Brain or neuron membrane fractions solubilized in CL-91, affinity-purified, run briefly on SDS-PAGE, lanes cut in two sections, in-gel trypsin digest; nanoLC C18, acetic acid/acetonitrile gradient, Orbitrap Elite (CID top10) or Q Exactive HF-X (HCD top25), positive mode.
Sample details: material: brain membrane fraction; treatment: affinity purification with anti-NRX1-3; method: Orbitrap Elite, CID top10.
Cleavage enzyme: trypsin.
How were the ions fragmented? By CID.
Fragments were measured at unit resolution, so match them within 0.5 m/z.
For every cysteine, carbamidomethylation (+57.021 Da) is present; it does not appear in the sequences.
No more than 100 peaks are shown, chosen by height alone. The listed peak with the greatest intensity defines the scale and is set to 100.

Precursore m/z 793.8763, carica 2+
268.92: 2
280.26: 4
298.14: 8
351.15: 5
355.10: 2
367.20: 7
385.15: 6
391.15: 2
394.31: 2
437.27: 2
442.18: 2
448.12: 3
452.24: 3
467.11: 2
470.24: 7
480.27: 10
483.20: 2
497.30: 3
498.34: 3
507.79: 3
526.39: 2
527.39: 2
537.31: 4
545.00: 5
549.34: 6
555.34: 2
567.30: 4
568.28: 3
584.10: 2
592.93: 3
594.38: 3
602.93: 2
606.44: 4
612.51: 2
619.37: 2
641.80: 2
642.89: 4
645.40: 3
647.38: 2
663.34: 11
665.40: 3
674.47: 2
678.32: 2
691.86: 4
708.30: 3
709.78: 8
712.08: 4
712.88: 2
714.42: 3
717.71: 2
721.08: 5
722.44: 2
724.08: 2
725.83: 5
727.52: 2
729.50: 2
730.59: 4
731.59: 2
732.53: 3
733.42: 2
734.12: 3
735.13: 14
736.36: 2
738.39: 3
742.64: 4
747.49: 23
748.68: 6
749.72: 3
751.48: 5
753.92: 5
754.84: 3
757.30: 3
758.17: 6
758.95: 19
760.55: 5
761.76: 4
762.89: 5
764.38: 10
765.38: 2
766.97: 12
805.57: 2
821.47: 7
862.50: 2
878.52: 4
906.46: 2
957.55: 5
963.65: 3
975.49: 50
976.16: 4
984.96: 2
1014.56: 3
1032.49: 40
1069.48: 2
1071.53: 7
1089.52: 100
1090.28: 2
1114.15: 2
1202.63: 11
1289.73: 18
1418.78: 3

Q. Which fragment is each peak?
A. 280.26 is b3-H2O+ | 298.14 is b3+ | 367.20 is b4-H2O+ | 385.15 is b4+ | 470.24 is a5+ | 480.27 is b5-H2O+ | 498.34 is b5+ | 527.39 is a6+ | 537.31 is b6-H2O+ | 549.34 is y7+ | 555.34 is b6+ | 594.38 is b7-H2O+ | 606.44 is y8+ | 663.34 is y9+ | 709.78 is y18++ | 738.39 is a9+ | 747.49 is y10-NH3+ | 748.68 is y10-NH3+ M+1 | 764.38 is y10+ | 765.38 is y10+ M+1 | 821.47 is y11+ | 878.52 is y12+ | 906.46 is b11-H2O+ | 957.55 is y13-H2O+ | 975.49 is y13+ | 1014.56 is y14-H2O+ | 1032.49 is y14+ | 1071.53 is y15-H2O+ | 1089.52 is y15+ | 1202.63 is y16+ | 1289.73 is y17+ | 1418.78 is y18+

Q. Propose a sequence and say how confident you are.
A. PAESIGGPGGTGGGGSGGSK (prob. 99%)

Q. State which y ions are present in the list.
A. y7, y8, y9, y10, y11, y12, y13, y14, y15, y16, y17 and y18.

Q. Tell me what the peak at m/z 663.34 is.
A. The signal at m/z 663.34 corresponds to y9+, namely the last 9 residues (GGGGSGGSK), charge 1+.